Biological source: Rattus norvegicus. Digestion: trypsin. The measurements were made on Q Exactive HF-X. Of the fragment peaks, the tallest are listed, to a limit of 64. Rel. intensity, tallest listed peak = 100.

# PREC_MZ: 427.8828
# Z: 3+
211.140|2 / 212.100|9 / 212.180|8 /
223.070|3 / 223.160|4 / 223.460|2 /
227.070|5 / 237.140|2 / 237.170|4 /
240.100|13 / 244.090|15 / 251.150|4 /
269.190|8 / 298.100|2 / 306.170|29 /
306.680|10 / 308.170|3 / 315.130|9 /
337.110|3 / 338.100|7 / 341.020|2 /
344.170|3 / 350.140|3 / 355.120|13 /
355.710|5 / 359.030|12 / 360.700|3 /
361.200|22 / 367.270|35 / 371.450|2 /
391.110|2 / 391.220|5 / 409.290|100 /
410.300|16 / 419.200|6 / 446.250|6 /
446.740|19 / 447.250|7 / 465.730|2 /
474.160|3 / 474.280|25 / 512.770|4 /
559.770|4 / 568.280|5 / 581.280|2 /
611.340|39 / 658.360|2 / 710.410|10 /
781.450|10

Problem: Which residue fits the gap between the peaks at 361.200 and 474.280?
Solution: For a gap of 113.080, the match is leucine or isoleucine (L/I), with residue mass 113.084.

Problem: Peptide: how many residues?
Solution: Residue count: 10.

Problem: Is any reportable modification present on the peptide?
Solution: No.

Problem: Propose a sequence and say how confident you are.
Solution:
* EQDQAVHLWR [firm]

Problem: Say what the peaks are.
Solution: 240.100 (b2-H2O); 306.170 (y4^2); 308.170 (AVH internal); 315.130 (DQA internal); 344.170 (y2-NH3); 355.120 (b3-H2O); 355.710 (y5^2); 361.200 (y2); 391.220 (y6^2); 446.740 (y7-NH3^2); 474.280 (y3); 512.770 (y8^2); 568.280 (y9-NH3^2); 611.340 (y4); 710.410 (y5); 781.450 (y6)

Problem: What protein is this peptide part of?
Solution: Nipsnap homolog 1 (Nipsnap1, A0A8I6ALY8), residues 148 to 157 (other genes whose proteins hold it: 1).

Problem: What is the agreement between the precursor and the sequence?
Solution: By calculation the m/z is 427.8827, which means an error of +0.3 ppm.

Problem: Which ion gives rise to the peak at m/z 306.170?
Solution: Assignment for m/z 306.170: y4^2, i.e. the last 4 residues (HLWR), charge 2+.